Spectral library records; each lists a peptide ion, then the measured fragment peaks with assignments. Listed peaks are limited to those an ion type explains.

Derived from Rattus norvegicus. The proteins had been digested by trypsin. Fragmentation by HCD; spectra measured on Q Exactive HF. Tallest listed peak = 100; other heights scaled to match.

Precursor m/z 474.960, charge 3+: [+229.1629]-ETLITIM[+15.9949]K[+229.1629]
(102.056 4%) = immonium E; (230.171 40%) = whole tag; (359.215 9%) = b(1); (376.276 100%) = y(1); (459.312 20%) = y(2)-CH4SO; (460.261 10%) = b(2); (523.309 21%) = y(2); (524.326 3%) = y(7)-NH3++;
(573.343 31%) = b(3); (636.396 6%) = y(3); (686.433 14%) = b(4); (769.467 11%) = b(5)-H2O; (787.482 6%) = b(5)
Confidence: 0.99

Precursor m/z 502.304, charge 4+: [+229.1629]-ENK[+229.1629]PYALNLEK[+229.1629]
(102.056 5%) = immonium E; (136.076 12%) = immonium Y; (200.139 9%) = int(LN-CO); (228.134 9%) = int(LN); (230.171 24%) = whole tag; (233.129 4%) = int(PY-CO); (244.157 4%) = y(2)-H2O++; (261.123 3%) = int(PY);
(309.707 3%) = y(3)++; (359.214 3%) = b(1); (376.276 100%) = y(1); (415.761 59%) = b(3)++; (464.287 5%) = b(4)++; (473.260 3%) = b(2); (487.307 17%) = y(2)-H2O; (505.319 81%) = y(2);
(545.819 56%) = b(5)++; (581.338 95%) = b(6)++; (618.403 28%) = y(3); (637.881 31%) = b(7)++; (694.902 37%) = b(8)++; (715.420 12%) = y(4)-NH3; (732.443 14%) = y(4); (830.511 3%) = b(3)
Confidence: 0.99